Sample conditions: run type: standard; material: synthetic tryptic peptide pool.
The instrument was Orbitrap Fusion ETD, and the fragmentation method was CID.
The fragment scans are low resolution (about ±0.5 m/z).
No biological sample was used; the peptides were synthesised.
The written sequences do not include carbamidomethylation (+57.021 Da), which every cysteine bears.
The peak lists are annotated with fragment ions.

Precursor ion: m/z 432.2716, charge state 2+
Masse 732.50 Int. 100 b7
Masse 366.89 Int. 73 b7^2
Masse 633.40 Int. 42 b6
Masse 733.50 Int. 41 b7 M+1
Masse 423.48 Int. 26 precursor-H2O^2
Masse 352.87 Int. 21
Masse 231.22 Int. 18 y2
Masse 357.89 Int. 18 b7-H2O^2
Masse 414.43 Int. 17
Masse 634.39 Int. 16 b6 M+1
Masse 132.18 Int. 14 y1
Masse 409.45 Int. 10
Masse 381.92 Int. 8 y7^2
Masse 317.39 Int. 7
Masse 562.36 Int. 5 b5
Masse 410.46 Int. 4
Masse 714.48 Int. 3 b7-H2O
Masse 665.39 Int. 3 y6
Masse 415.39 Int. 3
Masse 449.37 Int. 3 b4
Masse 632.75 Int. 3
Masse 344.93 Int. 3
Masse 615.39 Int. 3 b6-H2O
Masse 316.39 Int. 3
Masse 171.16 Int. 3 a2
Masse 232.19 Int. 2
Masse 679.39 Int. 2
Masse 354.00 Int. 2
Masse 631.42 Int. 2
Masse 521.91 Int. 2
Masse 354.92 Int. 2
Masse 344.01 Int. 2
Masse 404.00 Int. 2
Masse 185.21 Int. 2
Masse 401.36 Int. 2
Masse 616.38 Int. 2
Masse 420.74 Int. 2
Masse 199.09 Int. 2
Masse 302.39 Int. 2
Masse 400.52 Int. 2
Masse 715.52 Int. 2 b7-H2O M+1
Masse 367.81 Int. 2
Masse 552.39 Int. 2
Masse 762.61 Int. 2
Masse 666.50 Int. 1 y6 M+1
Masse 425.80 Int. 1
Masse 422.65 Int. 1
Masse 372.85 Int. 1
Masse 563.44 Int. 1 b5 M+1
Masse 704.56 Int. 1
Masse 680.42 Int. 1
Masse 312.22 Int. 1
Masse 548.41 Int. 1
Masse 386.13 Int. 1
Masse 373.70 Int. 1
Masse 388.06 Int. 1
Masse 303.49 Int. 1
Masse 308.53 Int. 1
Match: TPLHLAVL, 95%
Elemental formula: C41H70N10O10
Error: +1.2 ppm
Intensity explained: 76%
Bonds covered: 6 of 7
Neutral mass: 862.529 Da
Cleavage: one end was not made by the enzyme